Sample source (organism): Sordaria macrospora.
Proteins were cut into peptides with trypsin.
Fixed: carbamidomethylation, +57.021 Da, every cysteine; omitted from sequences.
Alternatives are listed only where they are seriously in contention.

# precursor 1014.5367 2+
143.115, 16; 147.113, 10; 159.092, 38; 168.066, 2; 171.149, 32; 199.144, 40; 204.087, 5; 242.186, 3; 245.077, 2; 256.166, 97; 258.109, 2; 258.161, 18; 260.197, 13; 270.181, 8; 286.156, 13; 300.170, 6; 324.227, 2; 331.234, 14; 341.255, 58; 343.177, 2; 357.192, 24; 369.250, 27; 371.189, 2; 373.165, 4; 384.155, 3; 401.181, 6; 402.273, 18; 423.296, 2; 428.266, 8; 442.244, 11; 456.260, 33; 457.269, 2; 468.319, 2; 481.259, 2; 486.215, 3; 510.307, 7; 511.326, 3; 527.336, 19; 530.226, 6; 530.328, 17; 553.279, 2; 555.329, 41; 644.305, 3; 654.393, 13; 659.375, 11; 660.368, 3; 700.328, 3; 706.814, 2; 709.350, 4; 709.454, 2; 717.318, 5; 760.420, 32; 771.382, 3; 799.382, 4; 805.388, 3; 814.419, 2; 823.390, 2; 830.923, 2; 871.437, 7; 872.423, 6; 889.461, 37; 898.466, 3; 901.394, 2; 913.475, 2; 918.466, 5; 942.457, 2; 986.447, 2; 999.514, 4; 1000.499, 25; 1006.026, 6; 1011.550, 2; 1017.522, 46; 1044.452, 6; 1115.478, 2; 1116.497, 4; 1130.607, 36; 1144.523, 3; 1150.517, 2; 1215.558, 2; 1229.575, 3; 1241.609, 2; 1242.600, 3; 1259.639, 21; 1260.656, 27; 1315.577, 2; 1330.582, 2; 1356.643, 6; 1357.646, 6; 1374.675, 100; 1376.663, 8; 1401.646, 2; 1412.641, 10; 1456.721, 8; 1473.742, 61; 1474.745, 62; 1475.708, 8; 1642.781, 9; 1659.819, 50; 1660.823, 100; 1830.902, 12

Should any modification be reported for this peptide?
No modification to report.

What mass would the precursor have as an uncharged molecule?
Subtract 1.00728 from the m/z and multiply the result by 2: 2027.059 Da.

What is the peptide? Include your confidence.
{"VVGIWVDELQETEQAALK": "almost certain, 99%"}

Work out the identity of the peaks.
y1 = 147.113, immonium W = 159.092, a2 = 171.149, b2 = 199.144, y2-H2O = 242.186, DE internal = 245.077, b3 = 256.166, QE internal = 258.109, WV-CO internal = 258.161, y2 = 260.197, VGI internal = 270.181, WV internal = 286.156, IW internal = 300.170, y3 = 331.234, a4 = 341.255, GIW internal = 357.192, b4 = 369.250, WVD internal = 401.181, y4 = 402.273, VGIW internal = 456.260, a5 = 527.336, WVDE internal = 530.226, y5 = 530.328, b5 = 555.329, b6 = 654.393, y6 = 659.375, y7 = 760.420, y8 = 889.461, b8 = 898.466, y9-H2O = 999.514, y9-NH3 = 1000.499, prec-NH3 2+ = 1006.026, b9 = 1011.550, y9 = 1017.522, y10 = 1130.607, y11 = 1259.639, y12-NH3 = 1357.646, y12 = 1374.675, y13-NH3 = 1456.721, y13 = 1473.742, y13 13C = 1474.745, y14 = 1659.819, y14 13C = 1660.823

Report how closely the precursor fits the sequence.
Theoretical m/z 1014.5360; mass error +0.7 ppm.

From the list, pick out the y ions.
y1, y2, y3, y4, y5, y6, y7, y8, y9, y10, y11, y12, y13 and y14.